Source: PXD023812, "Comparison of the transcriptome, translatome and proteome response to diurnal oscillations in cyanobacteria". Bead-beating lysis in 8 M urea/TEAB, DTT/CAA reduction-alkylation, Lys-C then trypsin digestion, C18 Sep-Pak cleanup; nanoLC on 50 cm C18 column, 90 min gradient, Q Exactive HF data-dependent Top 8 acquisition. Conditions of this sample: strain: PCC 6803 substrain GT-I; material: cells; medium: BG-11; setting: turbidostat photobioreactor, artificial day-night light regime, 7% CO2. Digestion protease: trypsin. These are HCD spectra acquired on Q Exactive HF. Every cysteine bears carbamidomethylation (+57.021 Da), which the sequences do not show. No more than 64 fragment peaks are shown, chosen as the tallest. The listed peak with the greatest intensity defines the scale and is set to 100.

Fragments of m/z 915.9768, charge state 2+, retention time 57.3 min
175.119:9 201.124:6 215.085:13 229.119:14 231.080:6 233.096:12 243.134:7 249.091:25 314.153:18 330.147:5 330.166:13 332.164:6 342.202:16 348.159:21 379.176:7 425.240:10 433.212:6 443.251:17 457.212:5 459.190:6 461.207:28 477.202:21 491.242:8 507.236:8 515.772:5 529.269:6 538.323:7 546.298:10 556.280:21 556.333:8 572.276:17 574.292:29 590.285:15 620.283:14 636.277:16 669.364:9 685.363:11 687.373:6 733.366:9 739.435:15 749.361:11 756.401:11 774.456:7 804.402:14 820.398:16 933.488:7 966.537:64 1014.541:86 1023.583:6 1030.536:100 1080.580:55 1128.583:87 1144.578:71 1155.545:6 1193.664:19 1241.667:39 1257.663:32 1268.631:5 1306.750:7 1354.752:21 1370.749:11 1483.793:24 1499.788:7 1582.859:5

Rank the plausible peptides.
MTVELINPIAIEQGM[Oxidation]R (95%)

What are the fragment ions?
175.12 is y1 | 379.18 is y3 | 507.24 is y4 | 636.28 is y5 | 749.36 is y6 | 820.40 is y7 | 933.49 is y8 | 1030.54 is y9 | 515.77 is y9^2 | 1144.58 is y10 | 1257.66 is y11 | 1370.75 is y12 | 1499.79 is y13 | 233.10 is b2 | 332.16 is b3 | 461.21 is b4 | 574.29 is b5 | 687.37 is b6 | 572.28 is y5-CH4SO | 685.36 is y6-CH4SO | 756.40 is y7-CH4SO | 966.54 is y9-CH4SO | 1080.58 is y10-CH4SO | 1193.66 is y11-CH4SO | 1306.75 is y12-CH4SO | 215.09 is b2-H2O | 314.15 is b3-H2O | 556.28 is b5-H2O | 669.36 is b6-H2O | 433.21 is a4 | 546.30 is a5 | 330.17 is TVE internal | 342.20 is VEL internal | 443.25 is TVEL internal

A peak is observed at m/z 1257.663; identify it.
m/z 1257.663 is y11: the last 11 residues (INPIAIEQGMR), charge 1+.

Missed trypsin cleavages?
None were missed.